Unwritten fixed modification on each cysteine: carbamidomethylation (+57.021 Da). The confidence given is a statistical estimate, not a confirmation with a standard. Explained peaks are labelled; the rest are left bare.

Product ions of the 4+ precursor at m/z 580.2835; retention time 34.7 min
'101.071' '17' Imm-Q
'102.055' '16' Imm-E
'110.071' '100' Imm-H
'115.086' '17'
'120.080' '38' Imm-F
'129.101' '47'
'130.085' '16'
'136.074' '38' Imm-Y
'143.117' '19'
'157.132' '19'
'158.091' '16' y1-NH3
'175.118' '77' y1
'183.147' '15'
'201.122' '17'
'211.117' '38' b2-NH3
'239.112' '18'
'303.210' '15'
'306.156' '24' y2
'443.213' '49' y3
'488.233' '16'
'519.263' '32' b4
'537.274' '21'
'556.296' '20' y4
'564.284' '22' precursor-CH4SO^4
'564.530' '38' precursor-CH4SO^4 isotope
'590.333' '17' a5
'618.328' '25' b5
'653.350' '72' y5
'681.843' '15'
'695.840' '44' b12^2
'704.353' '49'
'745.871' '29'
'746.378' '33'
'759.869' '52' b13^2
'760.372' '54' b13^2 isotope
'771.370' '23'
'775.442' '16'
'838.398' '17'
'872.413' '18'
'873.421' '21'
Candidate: ARYQVPERFEGGQM[Oxidation]PLHMR
Match confidence: secure
Mods: oxidation on M14; Elemental formula: C100H156N32O28S2; Error: -6.9 ppm; Share of listed intensity explained: 64%; Backbone bonds with an ion: 9 of 18; Protein match: Large ribosomal subunit protein uL15 (rplO, P46787); Protein positions: 45-63; Taxon: Streptomyces coelicolor; Residues whose order the peaks leave open: A1-Q4, P6-G12

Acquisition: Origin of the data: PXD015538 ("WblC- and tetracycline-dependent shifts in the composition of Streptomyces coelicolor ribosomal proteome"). The sample derives from Streptomyces coelicolor A3(2). The sample: strain: A3(2); material: 70S ribosome fraction; genotype: wblC deletion mutant; treatment: tetracycline; dose: 0.25 µg/ml; time: 2 h. Cleaved with trypsin. Spectra were acquired by HCD fragmentation; the instrument was Q Exactive.